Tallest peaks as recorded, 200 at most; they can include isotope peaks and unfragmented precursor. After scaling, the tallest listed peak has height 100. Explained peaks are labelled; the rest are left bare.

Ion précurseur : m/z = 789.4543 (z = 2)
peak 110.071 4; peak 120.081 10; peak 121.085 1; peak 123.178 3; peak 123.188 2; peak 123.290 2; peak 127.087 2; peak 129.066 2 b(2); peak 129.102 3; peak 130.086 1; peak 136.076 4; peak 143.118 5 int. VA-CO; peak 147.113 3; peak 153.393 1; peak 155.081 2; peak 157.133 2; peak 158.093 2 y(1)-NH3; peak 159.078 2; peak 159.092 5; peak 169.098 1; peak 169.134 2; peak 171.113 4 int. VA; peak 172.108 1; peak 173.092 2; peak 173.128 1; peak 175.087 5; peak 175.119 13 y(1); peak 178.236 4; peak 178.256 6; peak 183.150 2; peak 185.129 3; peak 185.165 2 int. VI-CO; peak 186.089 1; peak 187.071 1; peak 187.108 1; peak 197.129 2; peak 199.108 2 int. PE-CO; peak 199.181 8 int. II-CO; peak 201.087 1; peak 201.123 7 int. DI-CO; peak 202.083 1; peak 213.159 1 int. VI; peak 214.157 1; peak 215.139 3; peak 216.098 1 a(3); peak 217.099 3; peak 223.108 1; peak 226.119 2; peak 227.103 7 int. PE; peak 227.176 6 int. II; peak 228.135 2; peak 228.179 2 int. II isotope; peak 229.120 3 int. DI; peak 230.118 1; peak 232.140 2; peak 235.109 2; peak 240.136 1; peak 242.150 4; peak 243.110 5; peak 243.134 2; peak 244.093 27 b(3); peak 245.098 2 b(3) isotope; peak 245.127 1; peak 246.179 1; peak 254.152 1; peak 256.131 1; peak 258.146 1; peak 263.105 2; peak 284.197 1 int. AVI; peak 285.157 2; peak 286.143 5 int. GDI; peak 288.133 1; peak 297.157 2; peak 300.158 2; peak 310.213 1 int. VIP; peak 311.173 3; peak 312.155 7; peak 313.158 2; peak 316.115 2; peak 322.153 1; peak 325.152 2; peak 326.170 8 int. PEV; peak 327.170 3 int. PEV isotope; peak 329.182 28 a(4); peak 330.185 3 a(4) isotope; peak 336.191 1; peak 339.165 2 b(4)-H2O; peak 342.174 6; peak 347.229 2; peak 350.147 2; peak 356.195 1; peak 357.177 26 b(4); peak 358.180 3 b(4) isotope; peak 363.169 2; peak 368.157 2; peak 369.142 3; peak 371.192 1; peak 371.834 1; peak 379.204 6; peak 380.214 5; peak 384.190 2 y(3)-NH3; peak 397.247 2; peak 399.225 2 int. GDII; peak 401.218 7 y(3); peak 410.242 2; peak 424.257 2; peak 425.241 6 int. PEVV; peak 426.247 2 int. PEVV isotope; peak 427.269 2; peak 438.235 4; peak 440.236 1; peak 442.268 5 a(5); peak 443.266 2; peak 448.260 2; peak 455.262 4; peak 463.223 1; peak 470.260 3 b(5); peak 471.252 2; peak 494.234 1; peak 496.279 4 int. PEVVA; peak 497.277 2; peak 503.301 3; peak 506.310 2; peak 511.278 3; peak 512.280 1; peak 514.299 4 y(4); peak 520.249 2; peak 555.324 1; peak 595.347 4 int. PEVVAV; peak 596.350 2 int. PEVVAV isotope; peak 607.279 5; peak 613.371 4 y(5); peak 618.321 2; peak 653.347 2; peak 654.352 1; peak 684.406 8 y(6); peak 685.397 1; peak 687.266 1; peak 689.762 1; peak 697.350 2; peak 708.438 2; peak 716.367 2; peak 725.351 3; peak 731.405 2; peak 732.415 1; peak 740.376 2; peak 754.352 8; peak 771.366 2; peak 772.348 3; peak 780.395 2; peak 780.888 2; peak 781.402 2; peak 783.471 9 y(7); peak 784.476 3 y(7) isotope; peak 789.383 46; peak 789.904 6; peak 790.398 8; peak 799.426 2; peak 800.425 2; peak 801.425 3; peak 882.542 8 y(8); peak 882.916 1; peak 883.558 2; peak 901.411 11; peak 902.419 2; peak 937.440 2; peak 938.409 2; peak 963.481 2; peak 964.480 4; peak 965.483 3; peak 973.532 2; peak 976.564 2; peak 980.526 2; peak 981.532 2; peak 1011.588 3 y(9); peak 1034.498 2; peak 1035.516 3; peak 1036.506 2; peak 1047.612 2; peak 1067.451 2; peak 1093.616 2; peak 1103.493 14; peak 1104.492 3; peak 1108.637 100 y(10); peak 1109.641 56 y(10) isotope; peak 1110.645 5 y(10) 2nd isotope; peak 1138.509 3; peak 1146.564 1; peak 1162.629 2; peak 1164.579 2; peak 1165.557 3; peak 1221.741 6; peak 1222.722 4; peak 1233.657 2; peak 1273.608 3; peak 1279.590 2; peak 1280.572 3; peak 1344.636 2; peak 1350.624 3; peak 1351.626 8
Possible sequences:
1) AGDIIPEVVAVIPER 45%
2) AGDIIPEVVAVLPER 45%
I/L variants: identical fragment masses.
Observed mass: 1576.894 Da

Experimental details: The analysed material came from Moorella thermoacetica ATCC 39073. Experimental condition: strain: ATCC 39073. Proteins were subjected to digestion with trypsin. Instrument and fragmentation method: Orbitrap Fusion Lumos, HCD.